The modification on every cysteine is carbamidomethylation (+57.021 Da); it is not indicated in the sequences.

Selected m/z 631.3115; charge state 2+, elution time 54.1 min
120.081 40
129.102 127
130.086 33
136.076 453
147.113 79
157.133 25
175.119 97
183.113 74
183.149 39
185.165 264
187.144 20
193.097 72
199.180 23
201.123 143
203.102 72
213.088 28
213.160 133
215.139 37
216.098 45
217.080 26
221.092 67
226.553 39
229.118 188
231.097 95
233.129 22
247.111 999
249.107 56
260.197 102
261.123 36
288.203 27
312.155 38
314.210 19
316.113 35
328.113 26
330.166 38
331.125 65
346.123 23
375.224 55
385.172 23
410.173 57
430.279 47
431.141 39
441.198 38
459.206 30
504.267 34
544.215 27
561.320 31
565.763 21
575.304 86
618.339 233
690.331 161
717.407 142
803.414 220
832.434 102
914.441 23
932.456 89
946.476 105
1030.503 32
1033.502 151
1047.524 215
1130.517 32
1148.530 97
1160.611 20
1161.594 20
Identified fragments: 147.113: y1, 260.197: y2, 375.224: y3, 504.267: y4, 575.304: y5, 690.331: y6, 803.414: y7, 932.456: y8, 1033.502: y9, 1148.530: y10, 229.118: b2, 330.166: b3, 459.206: b4, 129.102: y1-H2O, 130.086: y1-NH3, 914.441: y8-H2O, 1130.517: y10-H2O, 565.763: y10-H2O 2+, 312.155: b3-H2O, 441.198: b4-H2O, 201.123: a2, 316.113: internal-DAE, 328.113: internal-DTE-H2O, 346.123: internal-DTE, 431.141: internal-DAED
Leading candidate: LDTELDAEDLK
Conf.: near certain, 99%
Calculated mass: 1260.6085 Da
Error: -0.1 ppm
Explained intensity: 33%
Bonds covered: 10 of 10
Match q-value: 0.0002
Species: Fervidobacterium pennivorans
Measured neutral mass: 1260.608 Da
Probable second peptide in the scan: VLTNDVGMGVVR, 2+, precursor 630.34. Ions: 175.119: y1, 213.160: b2, 314.210: b3, 430.279: y4, 561.320: y5, 618.339: y6, 717.407: y7, 832.434: y8, 946.476: y9, 1047.524: y10, 1160.611: y11

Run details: Sample organism: Fervidobacterium pennivorans DSM 9078. Sample conditions: strain: DSM 9078; genome: CP003260. Enzymatic digestion was performed using trypsin. The measurements were made on Orbitrap Exploris 480.